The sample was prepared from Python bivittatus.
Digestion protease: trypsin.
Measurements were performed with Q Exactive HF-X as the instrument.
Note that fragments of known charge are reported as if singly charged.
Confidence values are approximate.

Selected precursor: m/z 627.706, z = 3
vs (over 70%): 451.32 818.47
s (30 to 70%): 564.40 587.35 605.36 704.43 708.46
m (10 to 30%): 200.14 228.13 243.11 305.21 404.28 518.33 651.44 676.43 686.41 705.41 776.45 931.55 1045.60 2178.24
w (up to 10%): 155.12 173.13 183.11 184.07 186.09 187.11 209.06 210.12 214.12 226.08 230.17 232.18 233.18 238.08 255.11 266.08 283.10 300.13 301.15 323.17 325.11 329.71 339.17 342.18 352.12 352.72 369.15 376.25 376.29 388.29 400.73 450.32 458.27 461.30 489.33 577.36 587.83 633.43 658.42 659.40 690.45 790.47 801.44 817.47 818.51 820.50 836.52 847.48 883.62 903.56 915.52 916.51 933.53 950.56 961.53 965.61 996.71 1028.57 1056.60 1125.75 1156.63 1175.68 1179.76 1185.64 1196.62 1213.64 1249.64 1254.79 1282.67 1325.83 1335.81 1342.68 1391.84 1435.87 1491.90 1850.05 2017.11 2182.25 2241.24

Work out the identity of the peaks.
{"451.32": "y1 +K(tmtpro)", "564.40": "y2 +I", "651.44": "y3 +S", "708.46": "y4 +G", "836.52": "y5 +Q", "950.56": "y6 +N", "404.28": "b1 +(tmtpro)-V", "518.33": "b2 +N", "605.36": "b3 +S", "704.43": "b4 +V", "818.47": "b5 +N", "931.55": "b6 +I", "1045.60": "b7 +N", "633.43": "y3-18", "690.45": "y4-18", "818.51": "y5-18", "933.53": "y6-17", "587.35": "b3-18", "686.41": "b4-18", "801.44": "b5-17", "1028.57": "b7-17", "1156.63": "b8-17", "1213.64": "b9-17", "376.29": "a1", "577.36": "a3", "676.43": "a4", "790.47": "a5", "903.56": "a6", "186.09": "internal-QG", "187.11": "internal-SV", "200.14": "internal-NI-28", "214.12": "internal-VN", "228.13": "internal-NI", "243.11": "internal-NQ", "300.13": "internal-NQG", "301.15": "internal-NSV", "342.18": "internal-NIN", "305.21": "whole tag"}

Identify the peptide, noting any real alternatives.
1. (tmtpro)-VNSVNINQGSIK(tmtpro) (0.99)

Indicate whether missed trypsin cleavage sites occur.
No missed cleavages.

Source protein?
Unconventional myosin-Ic (MYO1C, A0A9F2R652), residues 979 to 990.

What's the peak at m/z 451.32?
mz=451.32; ion=y1; description=the last residue (K), charge 1+